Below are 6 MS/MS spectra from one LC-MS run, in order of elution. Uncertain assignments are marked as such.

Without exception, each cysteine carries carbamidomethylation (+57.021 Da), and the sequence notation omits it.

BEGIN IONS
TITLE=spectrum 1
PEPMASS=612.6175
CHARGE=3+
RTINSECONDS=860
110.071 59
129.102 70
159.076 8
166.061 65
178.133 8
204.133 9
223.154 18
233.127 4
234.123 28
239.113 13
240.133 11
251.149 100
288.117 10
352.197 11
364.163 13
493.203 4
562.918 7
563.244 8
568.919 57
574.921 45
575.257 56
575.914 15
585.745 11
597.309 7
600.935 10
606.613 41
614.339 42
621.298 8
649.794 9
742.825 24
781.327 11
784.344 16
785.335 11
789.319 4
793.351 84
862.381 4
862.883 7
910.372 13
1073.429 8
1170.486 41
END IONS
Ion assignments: y2 +GK = 204.13, y3 +C = 364.16, y4 +E = 493.20, y5 +K = 621.30, y6 +C = 781.33, y7 +E = 910.37, y8 +Y = 1073.43, y9 +P = 1170.49, y9²⁺ = 585.75, y10²⁺ +K = 649.79, y12²⁺ +GE = 742.83, y13²⁺ +T = 793.35, y14³⁺ +H = 574.92, b2 +IH = 251.15, b3 +T = 352.20, y1-H2O = 129.10, y13-H2O²⁺ = 784.34, a2 = 223.15, precursor-H2O³⁺ = 606.61, TG internal = 159.08, HT internal = 239.11, TGE internal = 288.12, imm(H) = 110.07, y14³⁺ isotope = 575.26
Putative peptide: IHTGEKPYECKECGK
Confidence: moderate, 65%
Not ruled out: IHTGEKPYECKQ[+0.9840]CGK [very weak, 20%]; anything else [very weak, 15%]
More than one peptide fits the precursor and some of the fragments.
Measured neutral mass: 1834.831 Da

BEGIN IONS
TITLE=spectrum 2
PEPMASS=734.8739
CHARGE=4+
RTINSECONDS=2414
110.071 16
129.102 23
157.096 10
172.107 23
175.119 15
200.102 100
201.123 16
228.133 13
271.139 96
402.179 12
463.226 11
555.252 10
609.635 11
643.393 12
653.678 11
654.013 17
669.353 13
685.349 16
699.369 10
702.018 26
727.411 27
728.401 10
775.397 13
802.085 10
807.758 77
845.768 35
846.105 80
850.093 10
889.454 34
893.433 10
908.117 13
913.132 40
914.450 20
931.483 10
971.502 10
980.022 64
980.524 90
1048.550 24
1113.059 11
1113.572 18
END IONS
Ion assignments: y1 +R = 175.12, y17²⁺ = 931.48, y18²⁺ +P = 980.02, y18³⁺ = 653.68, y19²⁺ +H = 1048.55, y19³⁺ = 699.37, y20²⁺ +E = 1113.06, y21³⁺ +V = 775.40, y22³⁺ +P = 807.76, y23³⁺ +N = 845.77, y24³⁺ +M = 889.45, y25³⁺ +A = 913.13, b2 +[+43.0058]-GV = 200.10, b3 +A = 271.14, b4 +M = 402.18, y18-NH3²⁺ = 971.50, a2 = 172.11, PVEH internal = 463.23, imm(H) = 110.07, y18³⁺ isotope = 654.01, y23³⁺ isotope = 846.11, y18²⁺ isotope = 980.52
Putative peptide: [+43.0058]-GVAMNPVEHPFGGGNHQHIGKPSTIRR
Confidence: strong, 90%
Matched intensity: 75%
Measured neutral mass: 2935.466 Da

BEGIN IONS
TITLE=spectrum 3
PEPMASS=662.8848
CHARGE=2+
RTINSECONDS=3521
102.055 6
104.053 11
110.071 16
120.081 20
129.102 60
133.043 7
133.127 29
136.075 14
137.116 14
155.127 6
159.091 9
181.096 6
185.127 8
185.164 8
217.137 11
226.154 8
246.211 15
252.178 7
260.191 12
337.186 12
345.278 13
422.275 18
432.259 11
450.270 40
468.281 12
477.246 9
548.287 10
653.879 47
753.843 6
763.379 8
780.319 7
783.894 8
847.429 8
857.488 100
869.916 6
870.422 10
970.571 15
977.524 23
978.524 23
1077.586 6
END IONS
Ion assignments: y4 = 477.25, y5 +A = 548.29, y8 +PVL = 857.49, y9 +L = 970.57, b4 = 468.28, y1-H2O = 129.10, b3-H2O = 337.19, b4-H2O = 450.27, a1 = 102.06, precursor-H2O²⁺ = 653.88, imm(C(cam)) = 133.04
Putative peptide: EPKLPVLAGCLK
Confidence: strong, 90%
Matched intensity: 48%
Measured neutral mass: 1323.755 Da

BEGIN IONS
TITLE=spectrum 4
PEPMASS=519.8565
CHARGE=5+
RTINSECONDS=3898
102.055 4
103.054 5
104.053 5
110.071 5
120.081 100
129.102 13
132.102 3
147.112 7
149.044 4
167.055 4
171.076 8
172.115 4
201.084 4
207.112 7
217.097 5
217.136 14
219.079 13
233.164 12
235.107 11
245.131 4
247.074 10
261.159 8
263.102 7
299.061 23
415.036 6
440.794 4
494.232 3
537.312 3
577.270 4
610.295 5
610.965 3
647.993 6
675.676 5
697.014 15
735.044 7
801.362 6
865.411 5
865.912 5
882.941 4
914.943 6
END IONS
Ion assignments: y1 +K = 147.11, y13²⁺ = 801.36, y14²⁺ +K = 865.41, y14³⁺ = 577.27, y15²⁺ +V = 914.94, y15³⁺ = 610.30, y16³⁺ +I = 647.99, y17³⁺ +F = 697.01, b2 +FD = 263.10, y1-H2O = 129.10, y15-CH4SO²⁺ = 882.94, a2 = 235.11, MI-CO internal = 217.14, DM-CO internal = 219.08, IF-CO internal = 233.16, MI internal = 245.13, DM internal = 247.07, IF internal = 261.16, imm(E) = 102.06, imm(M) = 104.05, imm(H) = 110.07, imm(F) = 120.08, y14²⁺ isotope = 865.91
Putative peptide: FDMIFIVKDEHNEERDVM[+15.9949]LAK
Confidence: strong, 90%
Matched intensity: 73%
Measured neutral mass: 2594.246 Da

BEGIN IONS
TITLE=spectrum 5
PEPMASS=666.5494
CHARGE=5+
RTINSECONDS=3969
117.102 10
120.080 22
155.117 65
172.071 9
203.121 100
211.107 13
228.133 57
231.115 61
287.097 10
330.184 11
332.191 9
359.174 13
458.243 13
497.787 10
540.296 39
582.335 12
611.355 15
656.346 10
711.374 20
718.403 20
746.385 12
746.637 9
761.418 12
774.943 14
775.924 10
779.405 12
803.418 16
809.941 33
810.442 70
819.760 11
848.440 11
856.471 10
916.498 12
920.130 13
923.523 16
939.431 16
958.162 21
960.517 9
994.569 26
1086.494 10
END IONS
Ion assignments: y3 +NAK = 332.19, y5 +HI = 582.34, y6 +E = 711.37, y7 +V = 810.44, y8 +I = 923.52, y9 +A = 994.57, y9²⁺ = 497.79, y14²⁺ = 761.42, y15²⁺ +P = 809.94, y15³⁺ = 540.30, y24³⁺ = 848.44, y26³⁺ +NT = 920.13, b2 +VM = 231.12, b3 +V = 330.18, b4 +Q = 458.24, a2 = 203.12, VQ internal = 228.13, MVQ internal = 359.17
Putative peptide: VMVQINTSGEESKHGLPPSETIAIVEHINAK
Confidence: strong, 90%
Matched intensity: 61%
Measured neutral mass: 3327.711 Da

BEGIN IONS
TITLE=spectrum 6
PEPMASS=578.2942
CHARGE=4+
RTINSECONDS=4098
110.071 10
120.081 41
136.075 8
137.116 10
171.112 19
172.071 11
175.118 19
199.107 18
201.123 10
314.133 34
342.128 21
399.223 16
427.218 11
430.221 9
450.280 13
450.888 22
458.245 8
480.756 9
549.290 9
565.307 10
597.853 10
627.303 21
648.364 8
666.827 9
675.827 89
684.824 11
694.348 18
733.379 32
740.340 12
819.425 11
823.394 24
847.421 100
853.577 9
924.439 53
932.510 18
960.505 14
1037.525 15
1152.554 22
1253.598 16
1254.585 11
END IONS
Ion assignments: y1 +R = 175.12, y3 +FK = 450.28, y4 +D = 565.31, y5 +E = 694.35, y6 +E = 823.39, y7 +T = 924.44, y8 +I = 1037.53, y9 +D = 1152.55, y10 +T = 1253.60, y10²⁺ = 627.30, y11²⁺ +P = 675.83, y11³⁺ = 450.89, b3 +CRL = 430.22, b6 +FVG = 733.38, b7 +N = 847.42, b8 +L = 960.51, b8²⁺ = 480.76, y11-H2O²⁺ = 666.83, a7 = 819.43, a8 = 932.51, PT-CO internal = 171.11, GN internal = 172.07, PT internal = 199.11, PTD internal = 314.13, LPTD internal = 427.22, imm(F) = 120.08
Putative peptide: CRLFVGNLPTDITEEDFKR
Confidence: very strong, 99%
Matched intensity: 81%
Measured neutral mass: 2309.148 Da

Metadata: The sample was taken from Homo sapiens. The sample: extract: whole proteome; method: triplex SILAC (light/medium/heavy), basic reversed-phase fractionation, Q Exactive; silac mix: light lenalidomide 1 uM, medium lenalidomide 10 uM, heavy DMSO; fraction: 12. Protein cleavage by trypsin. For these spectra the fragmentation method was HCD.